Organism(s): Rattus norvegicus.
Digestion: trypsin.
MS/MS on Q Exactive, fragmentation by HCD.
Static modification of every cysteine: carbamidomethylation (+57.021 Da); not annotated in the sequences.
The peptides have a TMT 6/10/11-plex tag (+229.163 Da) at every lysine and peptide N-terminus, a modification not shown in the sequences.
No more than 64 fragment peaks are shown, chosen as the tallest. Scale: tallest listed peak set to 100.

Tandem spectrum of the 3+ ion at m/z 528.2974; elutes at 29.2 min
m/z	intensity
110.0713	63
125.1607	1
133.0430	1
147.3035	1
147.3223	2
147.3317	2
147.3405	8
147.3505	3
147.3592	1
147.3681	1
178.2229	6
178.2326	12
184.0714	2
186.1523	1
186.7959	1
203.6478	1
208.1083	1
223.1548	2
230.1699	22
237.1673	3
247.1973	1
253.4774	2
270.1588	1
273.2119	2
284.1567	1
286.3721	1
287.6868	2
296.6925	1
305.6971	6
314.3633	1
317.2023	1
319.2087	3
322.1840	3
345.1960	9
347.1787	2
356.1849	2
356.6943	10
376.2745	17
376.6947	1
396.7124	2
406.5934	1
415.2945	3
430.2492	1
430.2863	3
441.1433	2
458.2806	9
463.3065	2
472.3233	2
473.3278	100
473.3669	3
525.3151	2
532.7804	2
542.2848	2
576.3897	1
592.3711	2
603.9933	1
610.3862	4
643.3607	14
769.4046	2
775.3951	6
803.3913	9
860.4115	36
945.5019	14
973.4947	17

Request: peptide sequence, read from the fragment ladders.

With a charge of 3+, the precursor at m/z 528.2974 amounts to 1581.870 Da as a neutral molecule.

y series, read from the C-terminus, starting from water plus a proton (19.018):
y1 376.2745: +357.2567 = K(+229.16)
y2 473.3278: +97.0533 = P
y3 610.3862: +137.0584 = H
Step from the last y ion to MH+: 972.49 = residues left unassigned

Start at 1.007 (a proton) and follow the b series from the N-terminus:
b1 345.1960: +344.1887 = D with the terminal +229.16
b2 458.2806: +113.0846 = L/I
b4 643.3607: +185.0801 = a mass that would fit A + N, or G + Q
b5 803.3913: +160.0306 = C(+57.02)
b6 860.4115: +57.0202 = G
b7 973.4947: +113.0832 = L/I
What is left from the last b ion to MH+ less water: 591.37 = residues left unassigned

Putting the steps together: DL{185.0801}CGLHPK. This is not a full sequence. Any L could be I.

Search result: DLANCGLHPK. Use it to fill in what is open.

185.0801: AN, 185.080 by calculation
Peptide mass: 1581.870 Da (calculated).

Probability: 0.99
Ions assigned:
| m/z | ion |
|---|---|
| 376.2745 | y1 |
| 473.3278 | y2 |
| 237.1673 | y2++ |
| 610.3862 | y3 |
| 305.6971 | y3++ |
| 345.1960 | b1 |
| 458.2806 | b2 |
| 643.3607 | b4 |
| 803.3913 | b5 |
| 860.4115 | b6 |
| 973.4947 | b7 |
| 317.2023 | a1 |
| 430.2863 | a2 |
| 775.3951 | a5 |
| 945.5019 | a7 |
| 110.0713 | imm H |
| 133.0430 | imm C(cam) |
| 230.1699 | whole tag |